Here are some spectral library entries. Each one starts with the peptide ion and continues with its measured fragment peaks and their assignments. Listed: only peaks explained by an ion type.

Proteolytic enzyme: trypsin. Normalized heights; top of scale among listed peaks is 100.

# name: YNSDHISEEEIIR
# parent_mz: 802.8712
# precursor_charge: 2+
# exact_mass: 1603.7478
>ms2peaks
• 988.531 : 50 <y8>
• 875.416 : 100 <y7>
• 659.357 : 50 <y5>
• 617.232 : 75 <b5>
• 563.280 : 25 <y9++>
• 530.325 : 25 <y4>
• 475.165 : 50 <internal SEEE>
• 454.167 : 25 <internal NSDH>
• 366.176 : 25 <internal DHI>
• 346.118 : 25 <internal SEE>
• 278.117 : 50 <b2>
• 261.084 : 25 <b2-NH3>
• 175.112 : 25 <y1>
• 136.072 : 50 <a1>
• 84.046 : 25 <immonium E-H2O>
END
Conf.: 99%